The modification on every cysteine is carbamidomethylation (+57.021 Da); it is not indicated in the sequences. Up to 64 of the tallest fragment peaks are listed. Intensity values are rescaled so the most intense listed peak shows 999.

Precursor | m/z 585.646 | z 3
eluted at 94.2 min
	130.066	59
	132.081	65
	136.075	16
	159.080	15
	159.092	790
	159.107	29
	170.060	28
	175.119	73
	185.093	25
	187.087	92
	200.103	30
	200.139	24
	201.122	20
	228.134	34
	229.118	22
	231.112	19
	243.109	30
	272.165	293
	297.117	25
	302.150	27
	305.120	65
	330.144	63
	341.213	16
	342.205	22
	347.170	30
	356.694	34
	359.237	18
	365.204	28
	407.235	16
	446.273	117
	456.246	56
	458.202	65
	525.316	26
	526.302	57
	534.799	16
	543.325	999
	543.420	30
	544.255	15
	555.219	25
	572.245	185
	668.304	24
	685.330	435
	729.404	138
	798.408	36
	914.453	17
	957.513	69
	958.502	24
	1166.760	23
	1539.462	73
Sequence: [Gln->pyro-Glu]-QFAQNLIDIWPSLAR
Match probability: 99%
Runners-up: none
Formula: C82H123N21O22
Monoisotopic mass: 1753.9152 Da
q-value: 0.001
Organism: Psylliodes chrysocephalus
Residues the ladder does not order: Q1-A3, D8-I9, L13-A14
Labelled peaks:
159.092	imm. W
175.119	y1
185.093	int(PS)
200.103	int(AQ)
200.139	int(NL-CO)
201.122	int(SL)
228.134	int(NL)
229.118	int(ID)
231.112	a2
243.109	int(QN)
272.165	y5++
302.150	a3
330.144	b3
347.170	int(FAQ)
356.694	y6-NH3++
359.237	y3
365.204	y6++
446.273	y4
456.246	int(NLID)
458.202	b4
525.316	y5-H2O
526.302	y5-NH3
543.325	y5
555.219	b5-NH3
572.245	b5
668.304	b6-NH3
685.330	b6
729.404	y6
798.408	b7
957.513	y8

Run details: The sample was obtained from Psylliodes chrysocephalus. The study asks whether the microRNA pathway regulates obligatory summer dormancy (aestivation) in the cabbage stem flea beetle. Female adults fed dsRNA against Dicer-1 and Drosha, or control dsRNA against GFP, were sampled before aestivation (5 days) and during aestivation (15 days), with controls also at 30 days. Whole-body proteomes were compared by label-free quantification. Conditions of this sample: material: whole body, adult females (pool of 4). The proteins underwent trypsin digestion. Precursors were fragmented using HCD; instrument: Q Exactive.